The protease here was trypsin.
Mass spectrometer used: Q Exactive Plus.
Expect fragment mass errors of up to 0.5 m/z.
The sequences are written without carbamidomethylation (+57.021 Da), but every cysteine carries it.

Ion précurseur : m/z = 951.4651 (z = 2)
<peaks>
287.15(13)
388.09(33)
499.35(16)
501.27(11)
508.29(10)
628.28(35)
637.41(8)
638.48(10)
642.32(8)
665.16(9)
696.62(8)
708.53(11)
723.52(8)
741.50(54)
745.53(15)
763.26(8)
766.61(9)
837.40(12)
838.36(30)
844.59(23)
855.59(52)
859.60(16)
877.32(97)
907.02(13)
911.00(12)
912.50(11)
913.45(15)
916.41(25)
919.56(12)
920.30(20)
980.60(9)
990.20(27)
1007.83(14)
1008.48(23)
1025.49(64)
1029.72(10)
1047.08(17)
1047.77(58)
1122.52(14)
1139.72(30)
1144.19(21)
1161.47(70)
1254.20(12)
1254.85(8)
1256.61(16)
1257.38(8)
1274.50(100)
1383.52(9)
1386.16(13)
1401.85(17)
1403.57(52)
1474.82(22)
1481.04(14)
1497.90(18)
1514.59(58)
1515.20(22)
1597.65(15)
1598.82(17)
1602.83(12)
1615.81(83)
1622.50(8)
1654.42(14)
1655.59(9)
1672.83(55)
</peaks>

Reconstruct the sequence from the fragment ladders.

Precursor neutral mass is 1900.916 Da (m/z 951.4651, charge state 2+).

y series, C-terminal end first, starting from the mass of water plus a proton (19.018):
y(n) 287.15: +268.13 = tentatively H + M, order unknown
y(n) 388.09: +100.94 = T
y(n) 501.27: +113.18 = L/I
y(n) 763.26: +261.99 = tentatively D + F, or D + M(+15.99), or M + M, or V + Y, order unknown
y(n) 877.32: +114.06 = N
y(n) 1047.77: +170.45 = tentatively A + V, or G + L/I, order unknown
y(n) 1161.47: +113.70 = N
y(n) 1274.50: +113.03 = L/I
y(n) 1403.57: +129.07 = E
y(n) 1474.82: +71.25 = A
y(n) 1602.83: +128.01 = K/Q
Final y -> MH+: 299.09 = tentatively L/I + W, order unknown

b ions: N-terminus first, starting mass one proton (1.007):
b(n) 499.35: +498.34 = an unresolved gap
b(n) 628.28: +128.93 = E
b(n) 741.50: +113.22 = L/I
b(n) 855.59: +114.09 = N
b(n) 912.50: +56.91 = G
b(n) 1025.49: +112.99 = L/I
b(n) 1139.72: +114.23 = N
b(n) 1514.59: +374.87 = an unresolved gap
b(n) 1615.81: +101.22 = T
b(n) 1672.83: +57.02 = G
From the end of the b ladder to the whole peptide (MH+, less water): 211.08 = tentatively N + P, order unknown

That gives {299.09}(K/Q)AELNGLN{261.99}LTG{211.08}; these steps do not settle the rest. L stands for leucine or isoleucine, which have the same mass.

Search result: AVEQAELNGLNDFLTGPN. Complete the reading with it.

The gap of 299.09 is AVE, calculated 299.148.
The gap of 261.99 is DF, calculated 262.095.
The gap of 211.08 is PN, calculated 211.096.
Peptide mass: 1900.917 Da (calculated).

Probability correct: 99%
Interpreted peaks: 1274.50 [y12]; 877.32 [y8]; 1615.81 [b15]; 1161.47 [y11]; 1025.49 [b10]; 1047.77 [y10]; 1514.59 [b14]; 1672.83 [b16]; 741.50 [b7]; 1403.57 [y13]; 855.59 [b8]; 628.28 [b6]; 388.09 [y4]; 838.36 [b8-NH3]; 1139.72 [b11]; 1008.48 [b10-NH3]; 1474.82 [y14]; 1598.82 [b15-NH3]; 1256.61 [y12-H2O]; 499.35 [b5]; 1597.65 [b15-H2O]; 1122.52 [b11-NH3]; 287.15 [y3]; 1602.83 [y15]; 837.40 [b8-H2O]; 501.27 [y5]; 912.50 [b9]; 1383.52 [b13-H2O]; 723.52 [b7-H2O]; 763.26 [y7]